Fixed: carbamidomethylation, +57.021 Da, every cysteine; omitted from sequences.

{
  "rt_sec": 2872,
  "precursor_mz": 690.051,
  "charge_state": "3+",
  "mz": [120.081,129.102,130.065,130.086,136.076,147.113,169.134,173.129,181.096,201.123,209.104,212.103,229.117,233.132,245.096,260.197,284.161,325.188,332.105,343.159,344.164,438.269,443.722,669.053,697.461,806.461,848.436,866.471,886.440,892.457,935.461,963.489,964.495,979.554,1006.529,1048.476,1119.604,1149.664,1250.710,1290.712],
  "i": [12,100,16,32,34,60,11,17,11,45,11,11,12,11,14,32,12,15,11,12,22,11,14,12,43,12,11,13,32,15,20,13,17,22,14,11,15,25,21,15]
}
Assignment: M(ox)PVIAHIGDGNLHPNILLK [90%]
Chemical formula: C93H154N26O25S | Monoisotopic mass: 2067.1299 Da | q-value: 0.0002 | Measured neutral mass: 2067.131 Da | Order not shown by the fragments: M1-P2, I4-I7, G8-H13, P14-I16
Interpreted peaks: y1-H2O = 129.102, y1 = 147.113, y6 = 697.461, y1-NH3 = 130.086, y2 = 260.197, b3 = 344.164, int(PNI) = 325.188, y12 = 1290.712, b2 = 245.096, int(IGDG) = 343.159, b16^2 = 848.436, b2-CH4SO = 181.096, int(PNIL) = 438.269

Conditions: The sample: organism: Metallosphaera javensis and Candidatus Micrarchaeota ARM-1; material: whole cells; treatment: co-culture with symbiont ARM-1. The digesting enzyme was trypsin. The instrument was Orbitrap Exploris 480, and the fragmentation method was HCD.